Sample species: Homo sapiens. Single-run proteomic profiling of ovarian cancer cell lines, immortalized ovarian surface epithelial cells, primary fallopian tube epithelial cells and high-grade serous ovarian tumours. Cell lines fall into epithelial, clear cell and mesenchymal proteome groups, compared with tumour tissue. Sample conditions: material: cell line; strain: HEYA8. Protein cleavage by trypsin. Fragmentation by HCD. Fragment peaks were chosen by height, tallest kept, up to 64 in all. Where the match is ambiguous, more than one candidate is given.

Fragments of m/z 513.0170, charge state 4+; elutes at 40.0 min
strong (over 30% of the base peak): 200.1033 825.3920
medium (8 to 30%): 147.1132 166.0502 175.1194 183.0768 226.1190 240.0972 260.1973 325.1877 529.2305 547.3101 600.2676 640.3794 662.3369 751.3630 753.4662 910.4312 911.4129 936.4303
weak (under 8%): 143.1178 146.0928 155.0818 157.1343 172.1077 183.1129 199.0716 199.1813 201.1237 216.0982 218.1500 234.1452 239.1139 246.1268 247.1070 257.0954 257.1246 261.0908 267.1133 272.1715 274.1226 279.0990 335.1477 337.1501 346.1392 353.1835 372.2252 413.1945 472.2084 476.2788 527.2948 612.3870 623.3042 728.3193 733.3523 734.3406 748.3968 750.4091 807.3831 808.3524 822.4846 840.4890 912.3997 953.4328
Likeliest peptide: ILRQELSQQQPQAGHC(+57.02)R
Confidence: 99%
Modifications: carbamidomethylation on C16
Explained intensity: 41%
Source protein: E3 ubiquitin-protein ligase SMURF2 (SMURF2, Q9HAU4)
Position in protein: 378-394
Fragment annotation:
175.12 → y1 +R
335.15 → y2 +C(+57.02)
472.21 → y3 +H
529.23 → y4 +G
600.27 → y5 +A
728.32 → y6 +Q
825.39 → y7 +P
413.19 → y7²⁺
953.43 → y8 +Q
640.38 → b5
753.47 → b6 +L
840.49 → b7 +S
808.35 → y7-NH3
822.48 → b7-H2O
199.18 → a2
612.39 → a5
257.12 → internal-QAG
527.29 → internal-LRQE